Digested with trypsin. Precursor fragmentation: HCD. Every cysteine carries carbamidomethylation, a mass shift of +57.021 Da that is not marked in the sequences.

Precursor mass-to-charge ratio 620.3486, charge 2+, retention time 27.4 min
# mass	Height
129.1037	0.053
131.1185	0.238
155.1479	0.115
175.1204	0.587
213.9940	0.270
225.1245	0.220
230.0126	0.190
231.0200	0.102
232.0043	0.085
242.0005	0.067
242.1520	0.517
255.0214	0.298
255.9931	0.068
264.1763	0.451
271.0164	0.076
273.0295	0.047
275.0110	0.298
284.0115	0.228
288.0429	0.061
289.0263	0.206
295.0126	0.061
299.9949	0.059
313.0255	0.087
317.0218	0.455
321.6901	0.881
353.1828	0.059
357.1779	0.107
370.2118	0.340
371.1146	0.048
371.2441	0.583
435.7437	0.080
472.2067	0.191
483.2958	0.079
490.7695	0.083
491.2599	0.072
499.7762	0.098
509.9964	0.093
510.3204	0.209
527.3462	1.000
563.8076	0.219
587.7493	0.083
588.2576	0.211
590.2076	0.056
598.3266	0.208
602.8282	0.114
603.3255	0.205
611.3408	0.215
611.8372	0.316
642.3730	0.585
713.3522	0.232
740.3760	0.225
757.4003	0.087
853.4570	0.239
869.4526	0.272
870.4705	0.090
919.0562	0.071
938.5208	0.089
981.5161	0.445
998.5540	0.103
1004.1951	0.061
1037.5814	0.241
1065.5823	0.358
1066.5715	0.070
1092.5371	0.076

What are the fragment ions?
mz,ion
175.1204,y1
225.1245,b2-NH3
242.1520,b2
321.6901,y5++
353.1828,b3-NH3
357.1779,QLD internal
370.2118,b3
371.2441,y3
435.7437,y7++
472.2067,QLDD internal
483.2958,b4
490.7695,y8-H2O++
491.2599,y8-NH3++
499.7762,y8++
510.3204,y4-NH3
527.3462,y4
563.8076,y9++
598.3266,b5
611.3408,precursor-H2O++
611.8372,precursor-NH3++
642.3730,y5
713.3522,b6
740.3760,y6-NH3
757.4003,y6
853.4570,y7-NH3
869.4526,b7
981.5161,y8-NH3
998.5540,y8
1037.5814,a9
1065.5823,b9

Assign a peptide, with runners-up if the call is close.
LQQLDDRPVR
Reliability: 0.99

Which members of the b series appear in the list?
b2, b3, b4, b5, b6, b7 and b9.

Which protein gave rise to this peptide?
Centrosomal protein of 72 kDa (CEP72, Q9P209), residues 131 to 140.

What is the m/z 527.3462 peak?
You are looking at y4 at m/z 527.3462, which corresponds to the last 4 residues (RPVR), charge 1+.